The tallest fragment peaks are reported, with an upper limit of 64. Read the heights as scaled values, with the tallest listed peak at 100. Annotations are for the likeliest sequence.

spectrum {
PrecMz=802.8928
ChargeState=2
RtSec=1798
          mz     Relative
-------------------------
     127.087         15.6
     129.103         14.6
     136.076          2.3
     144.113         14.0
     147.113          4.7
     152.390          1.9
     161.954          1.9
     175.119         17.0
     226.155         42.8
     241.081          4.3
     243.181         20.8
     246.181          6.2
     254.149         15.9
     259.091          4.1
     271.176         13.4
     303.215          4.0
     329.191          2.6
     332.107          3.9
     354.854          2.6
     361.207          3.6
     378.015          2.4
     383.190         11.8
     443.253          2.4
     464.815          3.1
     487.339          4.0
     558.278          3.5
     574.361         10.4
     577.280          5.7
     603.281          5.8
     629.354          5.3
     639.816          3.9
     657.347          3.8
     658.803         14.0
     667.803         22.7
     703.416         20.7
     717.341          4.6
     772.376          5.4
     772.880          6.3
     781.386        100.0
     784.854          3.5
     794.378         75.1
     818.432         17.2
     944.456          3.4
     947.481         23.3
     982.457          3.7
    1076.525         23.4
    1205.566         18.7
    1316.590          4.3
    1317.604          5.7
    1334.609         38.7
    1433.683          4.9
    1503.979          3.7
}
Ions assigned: prec-NH3(2+) at 794.378 | y11 at 1334.609 | y9 at 1076.525 | y8 at 947.481 | y11(2+) at 667.803 | a2 at 243.181 | y6 at 703.416 | y10 at 1205.566 | y7 at 818.432 | y1 at 175.119 | b2-NH3 at 254.149 | y11-H2O(2+) at 658.803 | a1 at 144.113 | b2 at 271.176 | b3-NH3 at 383.190 | y5 at 574.361 | y10(2+) at 603.281 | y11-NH3 at 1317.604 | y12 at 1433.683 | y12(2+) at 717.341 | internal EE-H2O at 241.081 | y11-H2O at 1316.590 | internal EE at 259.091 | y4 at 487.339 | y2 at 303.215 | internal DES at 332.107
Best match: (+43.01)-KVEEEEDESALKR
Match confidence: 99%
Modifications: carbamylation on the N-terminus | Molecular formula: C65H109N19O28 | Calculated monoisotopic mass: 1603.7689 Da | Precursor mass error: +1.3 ppm | Matched intensity: 61% | Bonds covered: 11 of 12 | Taxon: Homo sapiens | Stretches of unproven order: A10-L11

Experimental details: Source organism: Homo sapiens. Sample details: strain: LoVo. Protease for the digest: trypsin. Peptide fragmentation: HCD.